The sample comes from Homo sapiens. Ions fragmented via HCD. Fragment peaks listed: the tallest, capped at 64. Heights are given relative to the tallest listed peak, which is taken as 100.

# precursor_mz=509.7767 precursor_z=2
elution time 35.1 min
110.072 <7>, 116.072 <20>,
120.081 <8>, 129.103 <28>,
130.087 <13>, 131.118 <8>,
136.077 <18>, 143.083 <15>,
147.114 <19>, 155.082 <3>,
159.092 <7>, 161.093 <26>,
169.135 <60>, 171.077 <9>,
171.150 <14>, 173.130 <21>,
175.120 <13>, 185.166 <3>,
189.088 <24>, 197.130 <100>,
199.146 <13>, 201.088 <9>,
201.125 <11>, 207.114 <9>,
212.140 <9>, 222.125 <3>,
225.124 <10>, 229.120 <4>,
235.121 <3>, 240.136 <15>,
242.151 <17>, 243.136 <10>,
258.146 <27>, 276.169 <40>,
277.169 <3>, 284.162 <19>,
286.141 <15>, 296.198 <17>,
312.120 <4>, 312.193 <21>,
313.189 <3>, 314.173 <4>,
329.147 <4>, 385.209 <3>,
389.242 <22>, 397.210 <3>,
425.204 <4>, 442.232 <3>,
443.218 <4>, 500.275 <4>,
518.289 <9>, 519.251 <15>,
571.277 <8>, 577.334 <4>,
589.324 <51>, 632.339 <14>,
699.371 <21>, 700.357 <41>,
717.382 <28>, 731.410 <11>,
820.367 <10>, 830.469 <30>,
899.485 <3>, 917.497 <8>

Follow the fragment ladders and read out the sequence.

The precursor appears at m/z 509.7767 with charge 2+; its neutral mass is 1017.539 Da.

y series, reading in from the C-terminus, initial value water plus a proton (19.018):
y1 147.114: +128.096 = K
y3 389.242: +242.128 = a gap (could be E + L/I, or K + N, in either order)
y4 518.289: +129.047 = E
y5 589.324: +71.035 = A
y6 717.382: +128.058 = Q
y7 830.469: +113.087 = L/I
y8 917.497: +87.028 = S
MH+ - last y ion: 101.05 = T

These singly charged ions give only part of the sequence: TSLQAE<242.128>K. Mass does not tell L from I, so L stands for either.

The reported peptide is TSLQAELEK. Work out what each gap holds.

- LE: calculated 242.127, observed 242.128
Whole peptide: calculated 1017.534 Da, measured 1017.539.

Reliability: 99%
Assigned peaks: 147.11 y_1, 389.24 y_3, 518.29 y_4, 589.32 y_5, 717.38 y_6, 830.47 y_7, 917.50 y_8, 189.09 b_2, 129.10 y_1-H2O, 130.09 y_1-NH3, 258.15 y_2-H2O, 500.28 y_4-H2O, 699.37 y_6-H2O, 700.36 y_6-NH3, 899.49 y_8-H2O, 171.08 b_2-H2O, 284.16 b_3-H2O, 161.09 a_2, 313.19 LQA internal, 314.17 AEL internal, 329.15 QAE internal, 442.23 LQAE internal, 443.22 AELE internal